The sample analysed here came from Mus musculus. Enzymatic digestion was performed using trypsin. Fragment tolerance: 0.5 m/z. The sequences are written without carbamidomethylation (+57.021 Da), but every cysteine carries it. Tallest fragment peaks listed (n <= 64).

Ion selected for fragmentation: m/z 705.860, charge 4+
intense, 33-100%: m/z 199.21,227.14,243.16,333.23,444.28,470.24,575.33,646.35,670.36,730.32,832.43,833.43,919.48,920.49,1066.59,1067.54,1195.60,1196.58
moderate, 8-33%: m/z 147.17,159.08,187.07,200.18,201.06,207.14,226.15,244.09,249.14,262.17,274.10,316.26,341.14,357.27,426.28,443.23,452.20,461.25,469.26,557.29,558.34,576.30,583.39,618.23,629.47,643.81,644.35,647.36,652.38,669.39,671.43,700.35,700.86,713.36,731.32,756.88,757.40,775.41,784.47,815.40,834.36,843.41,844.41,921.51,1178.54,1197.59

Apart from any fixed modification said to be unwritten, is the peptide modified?
None to report.

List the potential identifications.
ILKDLSPQDQFNLIEFSGEANQWK
Certainty: almost certain
Competing matches: none

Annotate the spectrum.
  147.17 y1
  333.23 y2
  461.25 y3
  575.33 y4
  646.35 y5
  775.41 y6
  832.43 y7
  919.48 y8
  1066.59 y9
  1195.60 y10
  227.14 b2
  470.24 b4
  583.39 b5
  670.36 b6
  700.35 b12^2
  756.88 b13^2
  443.23 y3-H2O
  444.28 y3-NH3
  557.29 y4-H2O
  558.34 y4-NH3
  815.40 y7-NH3
  1178.54 y10-NH3
  652.38 b6-H2O
  199.21 a2
  159.08 W immonium
  576.30 y4 iso1
  647.36 y5 iso1
  671.43 b6 iso1
  833.43 y7 iso1
  920.49 y8 iso1
  1196.58 y10 iso1

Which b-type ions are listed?
b2, b4, b5, b6, b12 and b13.